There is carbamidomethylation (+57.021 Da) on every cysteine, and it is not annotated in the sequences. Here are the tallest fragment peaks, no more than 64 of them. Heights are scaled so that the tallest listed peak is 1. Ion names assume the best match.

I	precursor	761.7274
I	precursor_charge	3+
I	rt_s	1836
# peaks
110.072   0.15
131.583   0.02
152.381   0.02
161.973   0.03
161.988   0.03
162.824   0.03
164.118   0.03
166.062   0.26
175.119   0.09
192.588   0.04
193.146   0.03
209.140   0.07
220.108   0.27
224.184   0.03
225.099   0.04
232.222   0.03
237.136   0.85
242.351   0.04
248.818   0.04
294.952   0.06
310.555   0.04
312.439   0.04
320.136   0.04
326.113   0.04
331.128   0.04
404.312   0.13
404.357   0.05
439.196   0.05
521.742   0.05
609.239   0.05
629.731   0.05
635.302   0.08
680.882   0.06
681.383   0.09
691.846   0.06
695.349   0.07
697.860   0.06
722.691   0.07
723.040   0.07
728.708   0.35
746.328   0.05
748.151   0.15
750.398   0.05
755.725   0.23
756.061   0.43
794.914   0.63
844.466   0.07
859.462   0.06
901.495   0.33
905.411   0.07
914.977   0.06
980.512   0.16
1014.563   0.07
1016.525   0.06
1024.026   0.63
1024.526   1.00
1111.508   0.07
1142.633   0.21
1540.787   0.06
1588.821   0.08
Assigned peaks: 175.119 = y1 +R; 844.466 = y7; 901.495 = y8 +G; 1014.563 = y9 +L; 1142.633 = y11 +GA; 697.860 = y13²⁺ +HD; 1588.821 = y15 +PP; 794.914 = y15²⁺; 980.512 = y18²⁺ +DQK; 1024.026 = y19²⁺ +S; 728.708 = y20³⁺ +H; 237.136 = b2 +VH; 439.196 = b4 +SD; 695.349 = b6 +QK; 635.302 = b12²⁺; 691.846 = b13²⁺ +L; 209.140 = a2; 755.725 = p-H2O³⁺; 756.061 = p-NH3³⁺; 225.099 = HS internal; 331.128 = SDQ internal; 110.072 = imm. H; 1024.526 = y19²⁺ 13C
Call: VHSDQKPPHDGALGSQQNLVR
Estimated confidence: confident
Theoretical neutral mass: 2282.1516 Da
Precursor error: +3.8 ppm
Bonds covered: 11 of 20
Observed mass: 2282.160 Da
Order taken from the database: Q5-K6, H9-D10, G11-A12, S15-V20

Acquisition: Species of origin: Homo sapiens. The experiment used HCD for fragmentation.